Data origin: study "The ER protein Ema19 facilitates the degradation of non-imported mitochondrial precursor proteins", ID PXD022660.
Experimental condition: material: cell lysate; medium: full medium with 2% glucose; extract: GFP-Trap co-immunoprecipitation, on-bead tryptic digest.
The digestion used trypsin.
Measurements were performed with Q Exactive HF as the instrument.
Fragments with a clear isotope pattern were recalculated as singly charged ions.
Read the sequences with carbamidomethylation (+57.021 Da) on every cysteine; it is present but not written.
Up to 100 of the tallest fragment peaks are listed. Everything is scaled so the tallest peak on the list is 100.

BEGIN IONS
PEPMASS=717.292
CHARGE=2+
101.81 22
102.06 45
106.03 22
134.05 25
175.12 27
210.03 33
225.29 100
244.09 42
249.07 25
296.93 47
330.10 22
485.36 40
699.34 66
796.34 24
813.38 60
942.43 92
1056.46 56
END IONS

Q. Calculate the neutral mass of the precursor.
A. Take the m/z, subtract 1.00728, multiply what remains by 2, and you get 1432.569 Da.

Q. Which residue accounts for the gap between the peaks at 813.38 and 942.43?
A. That is a gap of 129.05, so it matches glutamate (E) (residue mass 129.04).

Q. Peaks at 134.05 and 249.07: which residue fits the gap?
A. The gap equals 115.02 and corresponds to aspartate (D), which has a residue mass of 115.03.

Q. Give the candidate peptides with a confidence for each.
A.
1. IGRENENENEDD	0.99

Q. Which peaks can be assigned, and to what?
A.
mz,ion
942.43,b8+
699.34,b6+
813.38,b7+
1056.46,b9+
102.06,Imm-E
244.09,EN internal
134.05,y1+
249.07,y2+

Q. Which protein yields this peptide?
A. Ribonuclease P/MRP protein subunit POP5 (POP5, P28005, Saccharomyces cerevisiae), residues 162 to 173.